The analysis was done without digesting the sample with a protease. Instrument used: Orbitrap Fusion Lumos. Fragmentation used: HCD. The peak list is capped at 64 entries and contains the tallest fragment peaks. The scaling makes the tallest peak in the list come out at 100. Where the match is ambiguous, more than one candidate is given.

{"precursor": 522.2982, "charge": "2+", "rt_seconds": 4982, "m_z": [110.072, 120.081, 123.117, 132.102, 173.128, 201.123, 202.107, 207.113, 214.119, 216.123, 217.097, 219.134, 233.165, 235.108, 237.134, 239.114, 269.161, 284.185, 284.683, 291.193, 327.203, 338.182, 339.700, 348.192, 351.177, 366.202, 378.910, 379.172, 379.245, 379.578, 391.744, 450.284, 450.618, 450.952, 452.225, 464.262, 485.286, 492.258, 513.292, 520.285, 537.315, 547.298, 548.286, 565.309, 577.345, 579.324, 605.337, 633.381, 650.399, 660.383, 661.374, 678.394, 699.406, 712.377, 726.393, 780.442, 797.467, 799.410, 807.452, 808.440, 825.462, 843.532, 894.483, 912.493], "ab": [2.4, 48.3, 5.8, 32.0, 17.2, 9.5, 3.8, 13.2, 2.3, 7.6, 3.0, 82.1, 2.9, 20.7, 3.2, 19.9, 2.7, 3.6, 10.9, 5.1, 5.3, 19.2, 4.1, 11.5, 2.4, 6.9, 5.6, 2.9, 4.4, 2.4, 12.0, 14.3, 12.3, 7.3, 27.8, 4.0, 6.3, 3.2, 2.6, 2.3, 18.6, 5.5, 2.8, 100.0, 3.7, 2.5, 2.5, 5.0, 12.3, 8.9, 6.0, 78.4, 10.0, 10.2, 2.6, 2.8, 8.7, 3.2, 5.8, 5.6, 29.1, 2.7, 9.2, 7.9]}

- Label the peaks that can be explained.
  132.102 (y1); 219.134 (y2); 366.202 (y3); 239.114 (b2); 338.182 (b3); 452.225 (b4); 565.309 (b5); 678.394 (b6); 339.700 (b6^2); 825.462 (b7); 912.493 (b8); 201.123 (y2-18); 348.192 (y3-18); 547.298 (b5-18); 548.286 (b5-17); 660.383 (b6-18); 661.374 (b6-17); 807.452 (b7-18); 808.440 (b7-17); 894.483 (b8-18); 537.315 (a5); 650.399 (a6); 797.467 (a7); 513.292 (precursor-18^2); 207.113 (internal FS-28); 214.119 (internal VN); 217.097 (internal FS-18); 235.108 (internal FS); 237.134 (internal HV); 327.203 (internal VNI); 351.177 (internal HVN); 464.262 (internal HVNI); 110.072 (immonium H); 120.081 (immonium F)

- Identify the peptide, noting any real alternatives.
  THVNILFSL (99%)

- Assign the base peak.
  Peak at m/z 565.309, assigned b5: the first 5 residues (THVNI), charge 1+.

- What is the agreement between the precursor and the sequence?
  theoretical_mz=522.2978; error=+0.7 ppm.

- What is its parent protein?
  Oncoprotein-induced transcript 3 protein (OIT3, Q8WWZ8), residues 301 to 309.